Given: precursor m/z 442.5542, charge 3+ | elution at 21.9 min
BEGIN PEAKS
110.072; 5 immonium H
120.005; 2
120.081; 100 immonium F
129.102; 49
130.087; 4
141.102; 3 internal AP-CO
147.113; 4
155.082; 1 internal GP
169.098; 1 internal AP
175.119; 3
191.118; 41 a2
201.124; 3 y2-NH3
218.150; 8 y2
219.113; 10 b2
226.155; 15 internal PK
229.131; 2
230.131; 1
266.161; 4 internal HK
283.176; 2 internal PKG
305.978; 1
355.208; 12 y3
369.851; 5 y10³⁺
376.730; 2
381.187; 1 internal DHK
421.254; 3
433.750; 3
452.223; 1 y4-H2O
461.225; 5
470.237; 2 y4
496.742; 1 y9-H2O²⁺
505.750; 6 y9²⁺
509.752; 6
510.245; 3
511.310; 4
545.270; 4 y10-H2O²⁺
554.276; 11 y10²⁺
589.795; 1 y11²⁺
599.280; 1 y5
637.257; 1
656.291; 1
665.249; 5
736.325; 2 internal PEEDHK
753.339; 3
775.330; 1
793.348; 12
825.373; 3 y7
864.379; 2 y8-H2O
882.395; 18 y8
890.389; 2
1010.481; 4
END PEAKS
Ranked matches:
  FAPKGPEEDHKA (99%)
Modifications: none
Matched intensity: 68%
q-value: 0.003
Source protein: Ubiquinol-cytochrome c reductase complex assembly factor 2 (UQCC2, Q9BRT2)
Order not fixed by the main ion series: P6-E7, K11-A12

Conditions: The sample under study is from Homo sapiens. Recorded for this sample: run type: fraction series; material: kidney cortex biopsy, pooled; fraction: gel slice 22. The digestion used trypsin. Run on Q Exactive HF.